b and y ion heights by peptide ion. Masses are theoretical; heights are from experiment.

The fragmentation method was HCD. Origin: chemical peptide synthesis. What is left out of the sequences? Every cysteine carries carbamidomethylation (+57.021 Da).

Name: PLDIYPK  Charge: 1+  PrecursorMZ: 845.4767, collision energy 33
(147.113 7) y1
(211.144 10) b2
(244.166 40) y2
(326.171 100) b3
(407.229 31) y3
(439.255 57) b4
(520.313 9) y4
(602.318 26) b5
(635.340 5) y5
(699.371 2) b6
(748.424 2) y6

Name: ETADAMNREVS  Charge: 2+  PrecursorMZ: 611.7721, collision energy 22
(106.050 15) y1
(205.118 14) y2
(231.098 15) b2
(302.135 4) b3
(417.162 9) b4
(461.208 4) y8^2+
(488.199 10) b5
(490.262 7) y4
(496.727 6) y9^2+
(509.717 49) b9^2+
(547.251 3) y10^2+
(559.251 100) b10^2+
(604.305 33) y5
(619.239 4) b6
(733.282 3) b7
(735.345 44) y6
(806.383 22) y7
(889.383 6) b8
(921.409 27) y8
(992.447 31) y9
(1018.426 32) b9
(1117.494 8) b10

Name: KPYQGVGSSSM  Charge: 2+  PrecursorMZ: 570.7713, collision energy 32
(150.058 100) y1
(226.155 13) b2
(237.090 73) y2
(324.122 6) y3
(337.187 3) b6^2+
(389.218 5) b3
(468.176 3) y5
(517.277 13) b4
(574.298 14) b5
(624.266 2) y7
(673.367 43) b6
(730.388 24) b7
(817.420 34) b8
(904.452 40) b9
(991.484 31) b10

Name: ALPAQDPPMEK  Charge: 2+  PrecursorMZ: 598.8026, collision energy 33
(147.113 6) y1
(185.128 6) b2
(276.155 3) y2
(282.181 2) b3
(301.154 1) y5^2+
(407.196 1) y3
(422.697 1) y7^2+
(504.249 6) y4
(506.742 48) y9^2+
(601.301 100) y5
(716.328 5) y6
(844.387 9) y7
(915.424 12) y8
(1012.477 12) y9